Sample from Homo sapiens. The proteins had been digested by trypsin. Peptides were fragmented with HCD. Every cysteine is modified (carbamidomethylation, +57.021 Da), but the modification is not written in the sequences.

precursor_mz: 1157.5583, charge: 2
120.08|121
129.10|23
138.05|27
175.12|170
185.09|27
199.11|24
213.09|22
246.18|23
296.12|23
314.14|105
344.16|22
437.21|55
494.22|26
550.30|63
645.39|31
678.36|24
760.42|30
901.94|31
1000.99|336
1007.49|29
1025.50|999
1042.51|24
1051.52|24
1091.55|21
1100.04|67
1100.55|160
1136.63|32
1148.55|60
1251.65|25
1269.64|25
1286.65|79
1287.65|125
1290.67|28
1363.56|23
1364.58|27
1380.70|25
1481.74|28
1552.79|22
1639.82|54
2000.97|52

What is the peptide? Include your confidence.
* DPTPTYSATEDTFKDTANLVK [confident]

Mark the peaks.
imm. F = 120.08 | y1-H2O = 129.10 | a2 = 185.09 | b2 = 213.09 | y2 = 246.18 | b3-H2O = 296.12 | b3 = 314.14 | b5-H2O = 494.22 | y6 = 645.39 | y7 = 760.42 | y16++ = 901.94 | y18++ = 1000.99 | y19-H2O++ = 1042.51 | y19++ = 1051.52 | y20++ = 1100.04 | y20++ isotope = 1100.55 | y10 = 1136.63 | precursor-H2O++ = 1148.55 | y11 = 1251.65 | y12 = 1380.70 | y13 = 1481.74 | y14 = 1552.79 | y15 = 1639.82 | y18 = 2000.97

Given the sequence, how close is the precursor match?
By calculation the m/z is 1157.5579, which means an error of +0.4 ppm.

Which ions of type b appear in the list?
b2 and b3.

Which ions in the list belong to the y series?
y2, y6, y7, y10, y11, y12, y13, y14, y15, y16, y18, y19 and y20.